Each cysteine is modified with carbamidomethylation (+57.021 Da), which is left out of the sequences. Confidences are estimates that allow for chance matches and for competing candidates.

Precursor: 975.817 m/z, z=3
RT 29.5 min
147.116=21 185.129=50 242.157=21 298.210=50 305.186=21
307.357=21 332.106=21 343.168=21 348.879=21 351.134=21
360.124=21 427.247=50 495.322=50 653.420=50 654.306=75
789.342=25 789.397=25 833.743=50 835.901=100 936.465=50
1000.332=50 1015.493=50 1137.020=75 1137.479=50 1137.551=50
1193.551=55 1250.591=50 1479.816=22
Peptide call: ALLELLDESAVTPGETRPTYDGYEASK
Certainty: highly likely
Backbone bonds with an ion: 8 of 26
Measured neutral mass: 2924.429 Da
Fragment annotation: 185.129 b2, 298.210 b3, 305.186 y3, 332.106 internal-DES, 427.247 b4, 653.420 b6, 654.306 y6, 835.901 y15^2, 1137.020 y21^2, 1193.551 y22^2

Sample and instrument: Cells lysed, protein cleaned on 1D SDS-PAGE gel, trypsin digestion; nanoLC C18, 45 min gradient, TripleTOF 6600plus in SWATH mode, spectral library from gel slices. Sample details: organism: Schwanniomyces etchellsii; strain: CECT 11406; material: yeast cells. The peptides result from digestion with trypsin. Tandem mass spectra were obtained on TripleTOF 6600+.